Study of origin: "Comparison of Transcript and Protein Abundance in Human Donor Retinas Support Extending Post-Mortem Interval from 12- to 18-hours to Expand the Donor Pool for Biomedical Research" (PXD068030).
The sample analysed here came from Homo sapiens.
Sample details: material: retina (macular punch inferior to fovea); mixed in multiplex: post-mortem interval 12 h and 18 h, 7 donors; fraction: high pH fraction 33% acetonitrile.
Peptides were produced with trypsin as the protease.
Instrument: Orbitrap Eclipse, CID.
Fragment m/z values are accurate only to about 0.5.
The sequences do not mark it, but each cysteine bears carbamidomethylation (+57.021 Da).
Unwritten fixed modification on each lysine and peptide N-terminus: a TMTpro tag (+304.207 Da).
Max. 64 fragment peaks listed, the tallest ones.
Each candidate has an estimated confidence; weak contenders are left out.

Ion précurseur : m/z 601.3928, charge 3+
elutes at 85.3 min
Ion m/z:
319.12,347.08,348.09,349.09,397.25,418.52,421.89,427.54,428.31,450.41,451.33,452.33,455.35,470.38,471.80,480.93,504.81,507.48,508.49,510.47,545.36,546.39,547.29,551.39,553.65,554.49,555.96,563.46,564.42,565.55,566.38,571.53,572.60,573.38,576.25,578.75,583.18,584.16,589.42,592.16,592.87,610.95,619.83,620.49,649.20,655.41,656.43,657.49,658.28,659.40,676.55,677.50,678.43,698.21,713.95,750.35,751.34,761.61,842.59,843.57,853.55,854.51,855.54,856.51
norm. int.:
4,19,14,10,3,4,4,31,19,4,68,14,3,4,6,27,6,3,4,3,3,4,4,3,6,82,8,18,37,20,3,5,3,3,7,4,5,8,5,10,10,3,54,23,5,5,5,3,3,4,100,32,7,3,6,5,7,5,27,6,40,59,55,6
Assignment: LPVEVPSVILK
Chance of being right: 99%
Competing matches: none
PTMs: only the fixed ones | Error: -0.5 ppm | Explained intensity: 45% | Bond coverage: 4 of 10 | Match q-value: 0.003 | From protein: Constitutive coactivator of PPAR-gamma-like protein 2 (FAM120C, Q9NX05) | Protein positions: 684-694 | Measured neutral mass: 1801.157 Da | Residues the ladder does not order: L1-V5, P6-V8
Interpreted peaks: 451.33 y1, 452.33 y1+i, 480.93 y6^2, 554.49 b8-H2O^2, 563.46 b8^2, 564.42 y2, 619.83 b9^2, 676.55 b10^2, 842.59 b5, 843.57 b5+i